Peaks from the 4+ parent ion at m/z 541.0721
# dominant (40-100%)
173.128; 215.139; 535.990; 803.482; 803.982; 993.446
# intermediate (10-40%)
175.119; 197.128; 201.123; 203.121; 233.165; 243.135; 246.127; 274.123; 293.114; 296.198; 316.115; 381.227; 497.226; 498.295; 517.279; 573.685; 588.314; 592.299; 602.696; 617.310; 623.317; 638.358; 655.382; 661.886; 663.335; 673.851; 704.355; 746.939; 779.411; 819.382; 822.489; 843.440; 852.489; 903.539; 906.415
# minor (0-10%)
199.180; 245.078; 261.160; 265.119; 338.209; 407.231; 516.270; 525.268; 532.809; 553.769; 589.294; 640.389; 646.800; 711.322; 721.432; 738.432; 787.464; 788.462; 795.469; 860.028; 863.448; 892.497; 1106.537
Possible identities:
* EILSILGLPHRPRPHLQGK 90%
Mods: none; Calculated mass: 2160.2644 Da; Backbone bonds with an ion: 6 of 18; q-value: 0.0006; Taxon: Homo sapiens; Observed mass: 2160.259 Da; Order taken from the database: E1-I2, G7-L8, P9-K19
Annotated peaks: a2 at 215.139 | b2 at 243.135 | b3-H2O at 338.209 | y13^3+ at 498.295 | y14^3+ at 535.990 | y15^3+ at 573.685 | y16^3+ at 602.696 | y17^3+ at 640.389 | y11^2+ at 661.886 | y13-NH3^2+ at 738.432 | y13^2+ at 746.939 | y14^2+ at 803.482 | y14^2+ iso1 at 803.982 | y15^2+ at 860.028 | y16^2+ at 903.539
Looks chimeric with: SLEDALSSDTSGHFR, charge 3, m/z 541.25; its peaks: y1 at 175.119 | b2 at 201.123 | y4 at 516.270 | y6 at 704.355 | y7 at 819.382 | y8 at 906.415 | y9 at 993.446 | y10 at 1106.537

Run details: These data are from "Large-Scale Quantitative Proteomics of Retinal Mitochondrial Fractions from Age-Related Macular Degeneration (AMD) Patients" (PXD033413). Organism(s): Homo sapiens. Sample conditions: material: retinal pigment epithelium, organelle-enriched fraction; clinical group: no AMD (Minnesota Grading System stage 1). Proteins were digested with trypsin. MS used: Orbitrap Fusion Lumos.